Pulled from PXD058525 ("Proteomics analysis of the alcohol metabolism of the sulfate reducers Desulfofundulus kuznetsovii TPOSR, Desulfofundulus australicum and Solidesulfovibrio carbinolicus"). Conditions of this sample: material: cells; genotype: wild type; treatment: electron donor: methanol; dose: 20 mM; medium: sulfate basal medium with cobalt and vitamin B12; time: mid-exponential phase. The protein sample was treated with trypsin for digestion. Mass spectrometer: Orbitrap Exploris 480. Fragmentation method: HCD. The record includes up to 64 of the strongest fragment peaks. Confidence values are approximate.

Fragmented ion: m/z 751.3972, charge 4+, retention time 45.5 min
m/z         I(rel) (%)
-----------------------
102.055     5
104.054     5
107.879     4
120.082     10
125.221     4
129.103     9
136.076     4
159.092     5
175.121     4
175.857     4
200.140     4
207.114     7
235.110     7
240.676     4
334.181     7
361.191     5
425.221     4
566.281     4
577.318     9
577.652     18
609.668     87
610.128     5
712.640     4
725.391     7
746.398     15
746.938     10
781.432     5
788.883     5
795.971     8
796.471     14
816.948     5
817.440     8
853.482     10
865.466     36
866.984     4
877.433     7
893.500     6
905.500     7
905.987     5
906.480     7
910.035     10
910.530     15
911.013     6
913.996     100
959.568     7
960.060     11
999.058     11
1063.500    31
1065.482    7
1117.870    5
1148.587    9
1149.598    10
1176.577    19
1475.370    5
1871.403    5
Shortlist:
1. LREAFEMEGLPPAIEQVVVTRFEGER (confidence 90%)
PTMs: none
Chemical formula: C133H212N36O41S
Calculated mass: 3001.5331 Da
Precursor mass error: +8.8 ppm
Share of listed intensity explained: 64%
Source protein: Chemotaxis protein CheA (C3Y92_01645, A0A4V0YQE4)
Position in protein: 634-659
Fragment matches: 913.996 [y16(2+)], 609.668 [y16(3+)], 865.466 [y15(2+)], 1063.500 [b9], 1176.577 [b10], 577.652 [y15(3+) isotope], 746.398 [b6], 999.058 [y18(2+)], 120.082 [immonium F], 1149.598 [a10 isotope], 1148.587 [a10], 577.318 [y15(3+)], 905.500 [y16-NH3(2+)], 877.433 [b7], 906.480 [b16(2+)], 781.432 [y13(2+)], 816.948 [y14(2+)], 104.054 [immonium M], 361.191 [y3], 102.055 [immonium E], 175.121 [y1]